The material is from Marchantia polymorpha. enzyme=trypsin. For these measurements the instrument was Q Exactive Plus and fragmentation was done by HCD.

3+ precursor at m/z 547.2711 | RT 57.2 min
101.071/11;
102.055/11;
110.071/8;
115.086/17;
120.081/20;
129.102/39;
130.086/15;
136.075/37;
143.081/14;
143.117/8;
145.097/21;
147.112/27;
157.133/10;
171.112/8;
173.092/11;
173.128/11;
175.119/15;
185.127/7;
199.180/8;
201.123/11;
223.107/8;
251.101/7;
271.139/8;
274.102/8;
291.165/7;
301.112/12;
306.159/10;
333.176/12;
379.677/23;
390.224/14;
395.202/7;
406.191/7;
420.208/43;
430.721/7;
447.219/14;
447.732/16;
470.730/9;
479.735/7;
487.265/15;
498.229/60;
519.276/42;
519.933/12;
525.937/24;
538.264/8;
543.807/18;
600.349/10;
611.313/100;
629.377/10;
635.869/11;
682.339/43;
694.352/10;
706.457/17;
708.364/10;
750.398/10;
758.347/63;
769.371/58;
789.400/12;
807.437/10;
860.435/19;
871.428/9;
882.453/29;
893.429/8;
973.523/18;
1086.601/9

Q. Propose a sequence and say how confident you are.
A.
- RPEDLM(+15.99)LSYVSGEK | secure, 99%

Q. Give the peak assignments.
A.
| m/z | ion |
|---|---|
| 147.112 | y1+ |
| 333.176 | y3+ |
| 420.208 | y4+ |
| 519.276 | y5+ |
| 682.339 | y6+ |
| 769.371 | y7+ |
| 882.453 | y8+ |
| 498.229 | b4+ |
| 611.313 | b5+ |
| 306.159 | b5++ |
| 758.347 | b6+ |
| 379.677 | b6++ |
| 871.428 | b7+ |
| 479.735 | b8++ |
| 129.102 | y1-H2O+ |
| 130.086 | y1-NH3+ |
| 694.352 | b6-CH4SO+ |
| 807.437 | b7-CH4SO+ |
| 470.730 | b8-H2O++ |
| 525.937 | precursor-CH4SO+++ |
| 173.128 | internal-LS-CO |
| 201.123 | internal-LS |
| 223.107 | internal-SY-CO |
| 251.101 | internal-SY |
| 274.102 | internal-SGE |
| 102.055 | imm E |
| 136.075 | imm Y |
Further peaks fit a co-eluting peptide: AANDAIILAC(+57.02)GATKPR (3+), giving b2+ 143.081, y1+ 175.119, y7+ 789.400, y8+ 860.435, y9+ 973.523, y10+ 1086.601